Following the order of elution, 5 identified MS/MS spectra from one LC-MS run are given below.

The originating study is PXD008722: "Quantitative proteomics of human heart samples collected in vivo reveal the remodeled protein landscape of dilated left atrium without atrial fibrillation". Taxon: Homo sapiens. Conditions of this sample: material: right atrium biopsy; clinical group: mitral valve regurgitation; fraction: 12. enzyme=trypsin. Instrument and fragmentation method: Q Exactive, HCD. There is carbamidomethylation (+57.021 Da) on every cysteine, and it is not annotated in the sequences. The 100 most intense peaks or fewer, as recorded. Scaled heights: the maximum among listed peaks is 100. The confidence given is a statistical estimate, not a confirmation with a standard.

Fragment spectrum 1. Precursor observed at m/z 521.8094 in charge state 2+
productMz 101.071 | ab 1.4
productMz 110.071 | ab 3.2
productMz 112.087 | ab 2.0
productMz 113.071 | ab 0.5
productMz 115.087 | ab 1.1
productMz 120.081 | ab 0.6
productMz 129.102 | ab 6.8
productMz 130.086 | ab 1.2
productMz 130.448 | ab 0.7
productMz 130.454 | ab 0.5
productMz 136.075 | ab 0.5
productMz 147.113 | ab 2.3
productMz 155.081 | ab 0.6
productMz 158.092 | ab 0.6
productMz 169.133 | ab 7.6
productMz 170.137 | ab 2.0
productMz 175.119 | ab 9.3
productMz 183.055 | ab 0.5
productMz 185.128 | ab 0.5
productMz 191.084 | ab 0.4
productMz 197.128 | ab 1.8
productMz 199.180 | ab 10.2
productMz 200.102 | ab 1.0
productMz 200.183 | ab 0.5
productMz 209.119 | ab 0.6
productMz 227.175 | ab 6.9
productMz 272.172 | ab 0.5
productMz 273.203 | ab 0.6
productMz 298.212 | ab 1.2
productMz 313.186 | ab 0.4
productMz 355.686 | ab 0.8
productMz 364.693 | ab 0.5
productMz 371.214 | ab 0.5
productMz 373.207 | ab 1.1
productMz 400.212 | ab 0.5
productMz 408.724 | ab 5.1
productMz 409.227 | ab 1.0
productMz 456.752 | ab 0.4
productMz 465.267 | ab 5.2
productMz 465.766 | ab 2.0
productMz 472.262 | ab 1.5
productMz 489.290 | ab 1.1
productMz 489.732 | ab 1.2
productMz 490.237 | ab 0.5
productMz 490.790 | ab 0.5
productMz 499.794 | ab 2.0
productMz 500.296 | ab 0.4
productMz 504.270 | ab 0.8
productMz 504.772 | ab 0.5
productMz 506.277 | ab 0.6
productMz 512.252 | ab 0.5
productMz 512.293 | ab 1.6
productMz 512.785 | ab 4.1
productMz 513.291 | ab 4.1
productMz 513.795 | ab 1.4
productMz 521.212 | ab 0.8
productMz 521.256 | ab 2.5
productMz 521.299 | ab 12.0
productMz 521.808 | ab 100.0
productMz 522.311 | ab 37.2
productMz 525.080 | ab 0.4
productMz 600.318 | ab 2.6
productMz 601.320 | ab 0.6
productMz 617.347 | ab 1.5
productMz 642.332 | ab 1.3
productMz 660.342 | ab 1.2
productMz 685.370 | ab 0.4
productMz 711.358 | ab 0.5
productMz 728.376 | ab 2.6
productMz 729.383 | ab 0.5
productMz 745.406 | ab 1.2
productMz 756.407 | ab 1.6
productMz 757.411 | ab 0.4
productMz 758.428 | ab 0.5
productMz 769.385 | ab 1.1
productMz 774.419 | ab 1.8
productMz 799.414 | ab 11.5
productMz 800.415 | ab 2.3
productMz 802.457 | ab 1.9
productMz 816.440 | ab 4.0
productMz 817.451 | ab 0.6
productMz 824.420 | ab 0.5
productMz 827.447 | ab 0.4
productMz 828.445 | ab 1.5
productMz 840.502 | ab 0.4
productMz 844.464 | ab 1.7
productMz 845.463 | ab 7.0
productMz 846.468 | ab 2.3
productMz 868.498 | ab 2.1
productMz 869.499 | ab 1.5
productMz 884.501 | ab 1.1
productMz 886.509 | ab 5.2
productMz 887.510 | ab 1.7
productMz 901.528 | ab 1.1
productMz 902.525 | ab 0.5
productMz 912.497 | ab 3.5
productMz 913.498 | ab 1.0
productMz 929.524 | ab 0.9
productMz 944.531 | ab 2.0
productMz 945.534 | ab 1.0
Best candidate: ILAQQTGRR - very high
Chemical formula: C43H79N17O13 | Source protein: sn-1-specific diacylglycerol lipase ABHD11 (ABHD11, Q8NFV4)
Explained peaks:
521.808  parent++
522.311  parent++ isotope
799.414  y7-NH3+
199.180  a2+
175.119  y1+
227.175  b2+
465.267  y8++
408.724  y7++
816.440  y7+
912.497  y8-NH3+
728.376  y6-NH3+
600.318  y5-NH3+
800.415  y7-NH3+ isotope
868.498  b8+
465.766  y8++ isotope
112.087  imm R-NH3
617.347  y5+
472.262  y4-NH3+
869.499  b8+ isotope
101.071  imm Q
298.212  b3+
745.406  y6+
489.290  y4+
373.207  y6++
409.227  y7++ isotope
913.498  y8-NH3+ isotope
200.102  int(AQ)
929.524  y8+
817.451  y7+ isotope
601.320  y5-NH3+ isotope
158.092  y1-NH3+
185.128  int(LA)
729.383  y6-NH3+ isotope
364.693  y6-NH3++
400.212  y7-NH3++
371.214  y3-NH3+
200.183  a2+ isotope
313.186  int(LAQ)
456.752  y8-NH3++
840.502  a8+

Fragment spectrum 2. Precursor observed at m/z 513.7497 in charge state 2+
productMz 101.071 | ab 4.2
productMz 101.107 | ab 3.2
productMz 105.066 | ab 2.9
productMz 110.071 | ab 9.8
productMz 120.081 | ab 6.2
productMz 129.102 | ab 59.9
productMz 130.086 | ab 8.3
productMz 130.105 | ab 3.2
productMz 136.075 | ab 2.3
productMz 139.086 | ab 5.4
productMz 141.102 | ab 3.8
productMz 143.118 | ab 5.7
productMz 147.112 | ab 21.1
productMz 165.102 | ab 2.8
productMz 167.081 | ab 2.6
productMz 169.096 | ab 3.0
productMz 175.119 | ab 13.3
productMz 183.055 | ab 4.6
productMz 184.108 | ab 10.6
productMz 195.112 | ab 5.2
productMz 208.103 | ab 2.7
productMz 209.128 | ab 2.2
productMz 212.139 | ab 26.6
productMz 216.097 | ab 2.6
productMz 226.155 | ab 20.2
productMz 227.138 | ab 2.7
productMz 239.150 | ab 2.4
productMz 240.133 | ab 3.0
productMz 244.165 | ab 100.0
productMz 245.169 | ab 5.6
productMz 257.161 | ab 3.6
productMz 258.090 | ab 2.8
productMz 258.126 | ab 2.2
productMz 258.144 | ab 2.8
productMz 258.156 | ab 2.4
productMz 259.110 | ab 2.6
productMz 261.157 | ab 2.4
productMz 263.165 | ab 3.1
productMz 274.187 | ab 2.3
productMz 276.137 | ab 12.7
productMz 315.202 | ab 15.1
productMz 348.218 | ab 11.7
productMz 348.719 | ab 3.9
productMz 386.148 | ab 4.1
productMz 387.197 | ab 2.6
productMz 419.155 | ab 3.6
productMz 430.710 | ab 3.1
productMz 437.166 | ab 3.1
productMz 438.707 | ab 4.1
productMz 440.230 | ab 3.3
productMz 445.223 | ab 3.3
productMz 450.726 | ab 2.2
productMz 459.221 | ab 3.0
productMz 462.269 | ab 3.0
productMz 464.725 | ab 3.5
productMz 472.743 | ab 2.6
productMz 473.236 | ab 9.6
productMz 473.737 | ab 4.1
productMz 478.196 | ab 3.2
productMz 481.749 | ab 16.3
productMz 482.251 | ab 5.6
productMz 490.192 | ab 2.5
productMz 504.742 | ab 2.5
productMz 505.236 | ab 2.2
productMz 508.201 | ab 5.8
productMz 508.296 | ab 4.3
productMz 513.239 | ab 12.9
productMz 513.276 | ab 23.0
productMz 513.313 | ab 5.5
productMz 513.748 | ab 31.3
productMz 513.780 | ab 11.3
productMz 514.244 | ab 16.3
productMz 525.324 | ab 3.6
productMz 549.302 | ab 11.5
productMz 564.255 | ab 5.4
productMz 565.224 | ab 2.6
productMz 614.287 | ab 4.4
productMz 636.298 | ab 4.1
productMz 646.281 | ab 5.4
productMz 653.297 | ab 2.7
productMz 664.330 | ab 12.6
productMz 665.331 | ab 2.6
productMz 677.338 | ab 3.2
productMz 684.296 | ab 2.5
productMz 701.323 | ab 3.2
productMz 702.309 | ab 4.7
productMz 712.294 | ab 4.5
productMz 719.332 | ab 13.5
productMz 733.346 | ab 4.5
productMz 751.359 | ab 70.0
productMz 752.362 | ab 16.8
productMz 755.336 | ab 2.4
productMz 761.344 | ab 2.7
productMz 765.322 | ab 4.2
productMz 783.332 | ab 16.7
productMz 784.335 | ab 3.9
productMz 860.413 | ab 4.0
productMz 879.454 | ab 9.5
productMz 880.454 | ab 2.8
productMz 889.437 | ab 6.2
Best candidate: M(ox)KSDSFAPK - very high
Chemical formula: C44H71N11O15S | Source protein: Thyroid hormone receptor-associated protein 3 (THRAP3, Q9Y2W1)
Explained peaks:
244.165  y2+
751.359  y7+
129.102  y1-H2O+
513.748  parent++
212.139  b2-CH4SO+
147.112  y1+
226.155  y2-H2O+
752.362  y7+ isotope
783.332  b7+
481.749  parent-CH4SO++
315.202  y3+
719.332  b7-CH4SO+
276.137  b2+
664.330  y6+
549.302  y5+
879.454  y8+
130.086  y1-NH3+
120.081  imm F
245.169  y2+ isotope
482.251  parent-CH4SO++ isotope
712.294  b6+
733.346  y7-H2O+
765.322  b7-H2O+
784.335  b7+ isotope
141.102  int(AP-CO)
440.230  y8++
101.107  imm K
478.196  b4+
130.105  y1-H2O+ isotope
437.166  int(SDSF)
462.269  y4+
169.096  int(AP)
880.454  y8+ isotope
227.138  y2-NH3+
259.110  b2-NH3+
565.224  b5+
665.331  y6+ isotope
684.296  a6+
504.742  parent-H2O++
755.336  a7+
258.126  b2-H2O+
505.236  parent-NH3++

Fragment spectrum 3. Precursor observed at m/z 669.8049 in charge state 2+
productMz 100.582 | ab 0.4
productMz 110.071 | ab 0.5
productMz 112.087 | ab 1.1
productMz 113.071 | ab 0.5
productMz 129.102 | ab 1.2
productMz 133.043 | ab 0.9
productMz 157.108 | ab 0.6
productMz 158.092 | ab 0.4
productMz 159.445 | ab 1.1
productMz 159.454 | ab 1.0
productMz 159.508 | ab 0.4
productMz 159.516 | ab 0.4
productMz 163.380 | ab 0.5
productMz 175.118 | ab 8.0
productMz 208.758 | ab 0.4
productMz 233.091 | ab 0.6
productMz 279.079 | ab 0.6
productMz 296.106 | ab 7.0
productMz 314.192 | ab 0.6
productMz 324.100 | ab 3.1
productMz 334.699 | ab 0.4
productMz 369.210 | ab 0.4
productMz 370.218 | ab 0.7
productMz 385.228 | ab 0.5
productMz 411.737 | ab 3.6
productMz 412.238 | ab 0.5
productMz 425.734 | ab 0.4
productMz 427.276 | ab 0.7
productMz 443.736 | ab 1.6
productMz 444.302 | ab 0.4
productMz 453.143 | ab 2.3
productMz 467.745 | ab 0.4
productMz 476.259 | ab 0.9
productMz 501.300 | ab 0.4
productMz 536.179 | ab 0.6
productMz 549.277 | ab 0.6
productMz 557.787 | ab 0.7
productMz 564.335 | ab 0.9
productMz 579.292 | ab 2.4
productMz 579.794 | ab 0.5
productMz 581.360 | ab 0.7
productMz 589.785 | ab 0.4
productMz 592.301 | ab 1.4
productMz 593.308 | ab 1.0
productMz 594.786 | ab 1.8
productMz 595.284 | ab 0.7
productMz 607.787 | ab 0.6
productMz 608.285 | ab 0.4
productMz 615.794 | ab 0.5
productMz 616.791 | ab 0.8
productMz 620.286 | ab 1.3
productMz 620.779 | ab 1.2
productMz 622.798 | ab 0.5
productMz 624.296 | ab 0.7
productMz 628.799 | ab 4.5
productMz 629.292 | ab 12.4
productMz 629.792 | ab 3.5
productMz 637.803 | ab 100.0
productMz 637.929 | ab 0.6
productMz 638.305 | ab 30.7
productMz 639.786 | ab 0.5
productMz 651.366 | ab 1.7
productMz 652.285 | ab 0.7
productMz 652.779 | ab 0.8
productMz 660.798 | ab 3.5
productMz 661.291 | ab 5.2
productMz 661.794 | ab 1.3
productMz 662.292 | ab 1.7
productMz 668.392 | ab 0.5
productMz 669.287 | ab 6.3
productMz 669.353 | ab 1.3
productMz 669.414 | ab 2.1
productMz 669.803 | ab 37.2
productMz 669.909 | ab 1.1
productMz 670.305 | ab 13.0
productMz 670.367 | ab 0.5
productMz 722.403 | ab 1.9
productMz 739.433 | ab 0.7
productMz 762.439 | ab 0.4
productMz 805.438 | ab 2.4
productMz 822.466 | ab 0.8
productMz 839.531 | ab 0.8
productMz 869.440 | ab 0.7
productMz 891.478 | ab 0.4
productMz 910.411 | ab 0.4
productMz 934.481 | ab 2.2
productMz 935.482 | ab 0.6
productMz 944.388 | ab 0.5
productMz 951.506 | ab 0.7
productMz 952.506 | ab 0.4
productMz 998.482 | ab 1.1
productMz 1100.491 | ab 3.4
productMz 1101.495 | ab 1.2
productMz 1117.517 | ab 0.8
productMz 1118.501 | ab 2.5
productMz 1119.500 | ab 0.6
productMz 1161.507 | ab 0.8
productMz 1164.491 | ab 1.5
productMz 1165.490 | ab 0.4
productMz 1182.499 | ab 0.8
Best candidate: CYEM(ox)ASHLRR - high
Chemical formula: C54H87N19O17S2 | Source protein: Profilin-1 (PFN1, P07737)
Explained peaks:
637.803  parent-CH4SO++
669.803  parent++
638.305  parent-CH4SO++ isotope
670.305  parent++ isotope
175.118  y1+
296.106  a2+
661.291  parent-NH3++
411.737  y7-CH4SO++
660.798  parent-H2O++
1100.491  b9-CH4SO+
324.100  b2+
453.143  b3+
722.403  y6-NH3+
651.366  y5-NH3+
662.292  parent-NH3++ 2nd isotope
443.736  y7++
1164.491  b9+
661.794  parent-NH3++ isotope
1101.495  b9-CH4SO+ isotope
112.087  imm R-NH3
998.482  y8-NH3+
133.043  a1+
564.335  y4-NH3+
822.466  y7-CH4SO+
427.276  y3-NH3+
739.433  y6+
581.360  y4+
557.787  y9-CH4SO++
951.506  y8-CH4SO+
869.440  y7-NH3+
370.218  y6++
314.192  y2-NH3+
536.179  b4-CH4SO+
157.108  y1-H2O+
110.071  imm H
412.238  y7-CH4SO++ isotope
944.388  b8-CH4SO+
334.699  y5++
444.302  y3+
589.785  y9++
158.092  y1-NH3+
952.506  y8-CH4SO+ isotope
1165.490  b9+ isotope

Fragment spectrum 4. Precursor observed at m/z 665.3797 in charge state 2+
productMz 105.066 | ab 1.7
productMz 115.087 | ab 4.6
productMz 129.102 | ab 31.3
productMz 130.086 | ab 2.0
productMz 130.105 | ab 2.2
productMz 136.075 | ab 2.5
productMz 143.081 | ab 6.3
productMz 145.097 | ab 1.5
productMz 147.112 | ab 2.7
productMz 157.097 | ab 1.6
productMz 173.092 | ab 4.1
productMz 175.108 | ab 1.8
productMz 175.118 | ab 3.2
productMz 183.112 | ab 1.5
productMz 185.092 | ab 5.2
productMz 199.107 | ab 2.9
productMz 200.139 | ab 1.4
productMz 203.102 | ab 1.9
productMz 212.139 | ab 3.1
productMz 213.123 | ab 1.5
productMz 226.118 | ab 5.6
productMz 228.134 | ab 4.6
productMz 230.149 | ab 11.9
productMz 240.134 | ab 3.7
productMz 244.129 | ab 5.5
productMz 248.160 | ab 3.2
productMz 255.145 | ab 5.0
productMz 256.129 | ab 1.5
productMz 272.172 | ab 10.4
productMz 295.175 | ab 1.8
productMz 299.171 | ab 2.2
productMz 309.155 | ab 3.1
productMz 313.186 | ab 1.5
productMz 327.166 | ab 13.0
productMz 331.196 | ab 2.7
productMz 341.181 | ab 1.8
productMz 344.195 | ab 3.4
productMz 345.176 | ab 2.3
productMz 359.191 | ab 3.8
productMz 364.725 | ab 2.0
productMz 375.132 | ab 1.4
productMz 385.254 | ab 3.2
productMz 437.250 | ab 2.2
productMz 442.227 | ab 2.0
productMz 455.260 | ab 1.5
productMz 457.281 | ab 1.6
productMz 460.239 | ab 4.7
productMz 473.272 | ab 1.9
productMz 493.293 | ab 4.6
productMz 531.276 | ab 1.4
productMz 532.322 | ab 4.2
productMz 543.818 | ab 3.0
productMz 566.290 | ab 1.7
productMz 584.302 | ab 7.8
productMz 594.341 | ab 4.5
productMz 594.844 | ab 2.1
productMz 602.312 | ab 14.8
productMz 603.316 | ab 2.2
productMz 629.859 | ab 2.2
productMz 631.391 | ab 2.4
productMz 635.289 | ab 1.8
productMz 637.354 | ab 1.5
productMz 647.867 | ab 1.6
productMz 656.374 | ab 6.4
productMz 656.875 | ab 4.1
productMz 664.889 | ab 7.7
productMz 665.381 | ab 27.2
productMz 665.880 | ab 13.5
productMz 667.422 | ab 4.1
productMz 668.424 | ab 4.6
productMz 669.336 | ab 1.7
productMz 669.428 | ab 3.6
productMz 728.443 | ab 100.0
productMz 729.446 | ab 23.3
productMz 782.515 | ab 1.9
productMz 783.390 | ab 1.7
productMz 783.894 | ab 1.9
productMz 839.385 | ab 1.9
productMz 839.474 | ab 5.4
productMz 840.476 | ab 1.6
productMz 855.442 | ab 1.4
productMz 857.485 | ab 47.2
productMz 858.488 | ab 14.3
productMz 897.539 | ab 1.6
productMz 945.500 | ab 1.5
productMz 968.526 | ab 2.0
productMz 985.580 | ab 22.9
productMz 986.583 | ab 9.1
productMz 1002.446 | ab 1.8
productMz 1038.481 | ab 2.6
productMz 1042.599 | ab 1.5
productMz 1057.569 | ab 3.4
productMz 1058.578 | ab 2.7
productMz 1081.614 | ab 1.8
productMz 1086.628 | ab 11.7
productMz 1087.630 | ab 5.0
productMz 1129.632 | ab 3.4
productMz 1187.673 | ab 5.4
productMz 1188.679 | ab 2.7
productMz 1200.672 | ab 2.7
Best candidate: AATTKEPVFIPR - high
Chemical formula: C61H100N16O17
Explained peaks:
728.443  y6+
857.485  y7+
665.381  parent++
729.446  y6+ isotope
985.580  y8+
602.312  b6+
858.488  y7+ isotope
665.880  parent++ isotope
327.166  b4-H2O+
230.149  int(TK)
1086.628  y9+
272.172  y2+
986.583  y8+ isotope
584.302  b6-H2O+
656.374  parent-H2O++
143.081  b2+
226.118  b3-H2O+
244.129  b3+
1187.673  y10+
839.474  y7-H2O+
185.092  int(TT-H2O)
255.145  y2-NH3+
1087.630  y9+ isotope
460.239  int(TTKE)
115.087  a2+
493.293  y8++
594.341  y10++
532.322  y4+
656.875  parent-H2O++ isotope
173.092  int(AT)
359.191  int(TKE)
344.195  int(PVF)
175.118  y1+
385.254  y3+
212.139  int(TK-H2O)
543.818  y9++
1188.679  y10+ isotope
331.196  int(TTK)
631.391  y5+
345.176  b4+
603.316  b6+ isotope
629.859  y11++
594.844  y10++ isotope
364.725  y6++
473.272  b5+
203.102  int(TT)
175.108  int(TT-CO)
341.181  b7-H2O++
840.476  y7-H2O+ isotope
457.281  int(PVFI)
145.097  int(AT-CO)
945.500  b9+
455.260  b5-H2O+
313.186  int(TTK-H2O)

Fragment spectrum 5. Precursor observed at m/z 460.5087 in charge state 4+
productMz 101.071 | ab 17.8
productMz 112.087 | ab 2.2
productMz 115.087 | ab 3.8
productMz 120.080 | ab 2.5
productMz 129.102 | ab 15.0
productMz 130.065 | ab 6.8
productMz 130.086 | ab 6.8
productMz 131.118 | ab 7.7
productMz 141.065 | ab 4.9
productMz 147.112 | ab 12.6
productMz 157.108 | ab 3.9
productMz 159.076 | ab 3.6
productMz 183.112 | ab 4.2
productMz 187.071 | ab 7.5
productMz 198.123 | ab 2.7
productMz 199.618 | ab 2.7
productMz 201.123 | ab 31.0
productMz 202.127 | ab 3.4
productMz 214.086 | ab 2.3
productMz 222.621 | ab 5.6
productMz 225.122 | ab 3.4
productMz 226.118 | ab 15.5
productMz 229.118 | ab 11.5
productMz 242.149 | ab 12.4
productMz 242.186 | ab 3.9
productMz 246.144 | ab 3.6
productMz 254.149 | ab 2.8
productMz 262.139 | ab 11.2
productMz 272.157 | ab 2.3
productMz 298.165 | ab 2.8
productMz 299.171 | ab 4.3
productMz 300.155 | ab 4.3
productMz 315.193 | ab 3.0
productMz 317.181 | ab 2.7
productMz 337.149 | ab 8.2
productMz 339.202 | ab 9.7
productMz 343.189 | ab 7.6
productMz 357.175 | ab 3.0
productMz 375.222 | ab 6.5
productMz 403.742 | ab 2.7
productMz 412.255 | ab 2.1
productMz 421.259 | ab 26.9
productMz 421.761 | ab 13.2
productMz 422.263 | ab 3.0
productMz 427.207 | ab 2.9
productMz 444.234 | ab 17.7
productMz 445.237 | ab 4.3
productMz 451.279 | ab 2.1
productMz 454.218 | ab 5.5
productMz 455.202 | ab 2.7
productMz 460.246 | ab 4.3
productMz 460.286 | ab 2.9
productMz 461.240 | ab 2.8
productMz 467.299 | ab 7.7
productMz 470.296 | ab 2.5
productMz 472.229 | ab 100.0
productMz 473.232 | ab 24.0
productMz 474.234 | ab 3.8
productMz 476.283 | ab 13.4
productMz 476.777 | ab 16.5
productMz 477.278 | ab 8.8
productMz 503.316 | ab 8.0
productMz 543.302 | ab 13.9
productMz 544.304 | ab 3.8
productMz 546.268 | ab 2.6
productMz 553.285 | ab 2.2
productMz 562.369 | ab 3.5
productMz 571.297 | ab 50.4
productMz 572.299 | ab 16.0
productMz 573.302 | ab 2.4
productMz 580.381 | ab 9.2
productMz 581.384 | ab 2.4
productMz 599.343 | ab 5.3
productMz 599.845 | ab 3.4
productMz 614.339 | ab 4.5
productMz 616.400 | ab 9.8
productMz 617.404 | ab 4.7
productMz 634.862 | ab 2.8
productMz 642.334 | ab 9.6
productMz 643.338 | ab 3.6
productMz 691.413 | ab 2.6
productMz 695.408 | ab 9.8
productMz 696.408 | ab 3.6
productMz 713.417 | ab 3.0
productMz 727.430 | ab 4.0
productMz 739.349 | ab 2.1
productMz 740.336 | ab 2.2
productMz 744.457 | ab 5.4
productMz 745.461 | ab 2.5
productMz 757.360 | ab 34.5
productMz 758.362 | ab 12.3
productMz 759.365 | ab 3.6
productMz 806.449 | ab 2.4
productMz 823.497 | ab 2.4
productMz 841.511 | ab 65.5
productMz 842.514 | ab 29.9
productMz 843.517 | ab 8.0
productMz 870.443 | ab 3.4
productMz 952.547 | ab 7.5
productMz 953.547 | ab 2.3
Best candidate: RWEVADLQPQLKIDK - very high
Chemical formula: C83H135N23O24 | Source protein: Cytochrome b-c1 complex subunit 2, mitochondrial (UQCRC2, P22695)
Explained peaks:
472.229  b3+
841.511  y7+
571.297  b4+
757.360  b6+
201.123  int(EV-CO)
842.514  y7+ isotope
421.259  y7++
473.232  b3+ isotope
101.071  imm Q
444.234  a3+
476.777  y8-NH3++
572.299  b4+ isotope
226.118  int(QP)
129.102  y1-H2O+
543.302  a4+
476.283  y8-H2O++
421.761  y7++ isotope
147.112  y1+
242.149  int(LQ)
758.362  b6+ isotope
229.118  int(EV)
262.139  y2+
616.400  y5+
695.408  int(PQLKID)
339.202  int(LQP)
642.334  b5+
580.381  int(PQLKI)
477.278  y8-NH3++ isotope
503.316  y4+
843.517  y7+ 2nd isotope
467.299  int(PQLK)
343.189  b2+
187.071  int(AD)
952.547  y8-NH3+
130.086  y1-NH3+
375.222  y3+
454.218  b3-H2O+
744.457  y6+
599.343  y10++
617.404  y5+ isotope
614.339  a5+
445.237  a3+ isotope
300.155  int(EVA)
727.430  y6-NH3+
242.186  int(LK)
544.304  a4+ isotope
474.234  b3+ 2nd isotope
643.338  b5+ isotope
159.076  int(AD-CO)
696.408  int(PQLKID) isotope
759.365  b6+ 2nd isotope
599.845  y10++ isotope
870.443  b7+
202.127  int(EV-CO) isotope
422.263  y7++ 2nd isotope
315.193  a2+
357.175  int(DLQ)
427.207  b7-NH3++
634.862  y11++
455.202  b3-NH3+
198.123  int(QP-CO)
470.296  int(LKID)
745.461  y6+ isotope
581.384  int(PQLKI) isotope
823.497  y7-H2O+
573.302  b4+ 2nd isotope
953.547  y8-NH3+ isotope
112.087  imm R-NH3
740.336  b6-NH3+
553.285  b4-H2O+
739.349  b6-H2O+
412.255  y7-H2O++